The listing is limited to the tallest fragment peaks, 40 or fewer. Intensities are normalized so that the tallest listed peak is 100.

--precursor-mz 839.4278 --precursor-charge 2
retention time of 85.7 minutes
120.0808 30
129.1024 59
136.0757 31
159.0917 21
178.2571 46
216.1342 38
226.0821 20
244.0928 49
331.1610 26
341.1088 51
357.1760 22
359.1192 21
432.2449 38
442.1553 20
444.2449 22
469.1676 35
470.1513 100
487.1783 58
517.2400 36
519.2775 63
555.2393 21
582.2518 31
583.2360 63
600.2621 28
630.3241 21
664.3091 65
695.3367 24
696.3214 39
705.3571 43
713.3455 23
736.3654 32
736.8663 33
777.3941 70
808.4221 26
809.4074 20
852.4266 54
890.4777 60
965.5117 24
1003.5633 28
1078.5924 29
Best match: QDNEILIFWSKDIG (prob. 99%)
Chemical formula: C77H116N18O24 | Bond coverage: 8 of 13 | Protein match: C-reactive protein (CRP, P02741) | Precursor neutral mass: 1676.841 Da | Residues whose order the peaks leave open: Q1-D2, N3-E4, K11-G14
Assigned peaks: imm(F) = 120.08 | imm(W) = 159.09 | int(SK) = 216.13 | b2-H2O = 226.08 | b2 = 244.09 | int(SKD) = 331.16 | b3-NH3 = 341.11 | int(NEI) = 357.18 | int(DNE) = 359.12 | y4 = 432.24 | int(SKDI) = 444.24 | b4-H2O = 469.17 | b4-NH3 = 470.15 | b4 = 487.18 | int(WSKD) = 517.24 | y5 = 519.28 | b5-H2O = 582.25 | b5-NH3 = 583.24 | b5 = 600.26 | b6-H2O = 695.34 | b6-NH3 = 696.32 | y6 = 705.36 | b6 = 713.35 | b12-H2O^2 = 736.37 | b12-H2O^2 isotope = 736.87 | b7-H2O = 808.42 | b7-NH3 = 809.41 | y7 = 852.43 | y8 = 965.51 | y9 = 1078.59

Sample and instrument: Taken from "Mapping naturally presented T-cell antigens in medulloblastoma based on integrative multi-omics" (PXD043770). Organism of origin: Homo sapiens. Sample conditions: material: brain tumor tissue; clinical group: medulloblastoma; extract: HLA class II immunoprecipitation (Tü39 and L243). These are peptides measured without any protease digest. Precursors were fragmented using HCD; instrument: Orbitrap Fusion Lumos.